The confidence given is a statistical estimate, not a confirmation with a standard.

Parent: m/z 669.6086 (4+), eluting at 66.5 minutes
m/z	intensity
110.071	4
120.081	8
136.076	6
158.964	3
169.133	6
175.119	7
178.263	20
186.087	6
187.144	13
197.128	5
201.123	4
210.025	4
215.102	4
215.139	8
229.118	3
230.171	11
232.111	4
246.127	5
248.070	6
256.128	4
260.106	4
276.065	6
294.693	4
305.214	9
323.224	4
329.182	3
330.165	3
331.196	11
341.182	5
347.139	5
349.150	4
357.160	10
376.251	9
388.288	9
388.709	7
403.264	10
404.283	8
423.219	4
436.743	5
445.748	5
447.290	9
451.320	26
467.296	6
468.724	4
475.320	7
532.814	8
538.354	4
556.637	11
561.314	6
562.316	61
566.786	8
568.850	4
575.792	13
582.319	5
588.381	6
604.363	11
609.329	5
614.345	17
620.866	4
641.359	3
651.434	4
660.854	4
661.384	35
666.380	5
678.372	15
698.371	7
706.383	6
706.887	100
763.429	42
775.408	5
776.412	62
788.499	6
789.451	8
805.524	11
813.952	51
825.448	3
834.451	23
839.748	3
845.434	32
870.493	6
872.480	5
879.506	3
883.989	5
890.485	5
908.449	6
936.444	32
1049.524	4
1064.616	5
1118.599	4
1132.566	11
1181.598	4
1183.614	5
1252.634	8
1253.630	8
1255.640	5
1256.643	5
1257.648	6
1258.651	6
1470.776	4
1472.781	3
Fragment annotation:
* 175.119 = y1 +R
* 805.524 = y4 +PTK[+304.2071]
* 403.264 = y4(2+)
* 467.296 = y5(2+) +Q
* 1064.616 = y6 +M
* 532.814 = y6(2+)
* 614.345 = y7(2+) +Y
* 678.372 = y8(2+) +Q
* 706.887 = y9(2+) +G
* 763.429 = y10(2+) +L
* 813.952 = y11(2+) +T
* 870.493 = y12(2+) +L
* 376.251 = b1 +[+304.2071]-A
* 447.290 = b2 +A
* 562.316 = b3 +D
* 661.384 = b4 +V
* 776.412 = b5 +D
* 936.444 = b6 +C[+57.0215]
* 1049.524 = b7 +L
* 788.499 = y4-NH3
* 698.371 = y9-NH3(2+)
* 1132.566 = b8-H2O
* 908.449 = a6
* 186.087 = internal-GQ
* 187.144 = internal-LT-CO
* 197.128 = internal-LT-H2O
* 215.102 = internal-DV
* 215.139 = internal-LT
* 232.111 = internal-MQ-CO
* 248.070 = internal-DC[+57.0215]-CO
* 260.106 = internal-MQ
* 276.065 = internal-DC[+57.0215]
* 349.150 = internal-GQY
* 357.160 = internal-MQP
* 136.076 = imm. Y
* 305.214 = whole tag
Sequences that fit:
- [+304.2071]-AADVDC[+57.0215]LTLGQYMQPTK[+304.2071]R [0.99]
Molecular formula: C103[13C]14H193N27[15N]4O35S2
Theoretical neutral mass: 2674.4068 Da
Precursor error: -0.6 ppm
Explained intensity: 58%
Protein: Lipoyl synthase, mitochondrial (Lias, Q99M04)
Location: 297-314
Residues the ladder does not order: P15-K17

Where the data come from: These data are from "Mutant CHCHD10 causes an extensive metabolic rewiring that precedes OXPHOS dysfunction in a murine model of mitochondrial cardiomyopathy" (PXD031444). The sample material stems from Mus musculus. Conditions of this sample: material: heart. Digested with trypsin. MS2 spectra: HCD, acquired on Orbitrap Fusion Lumos.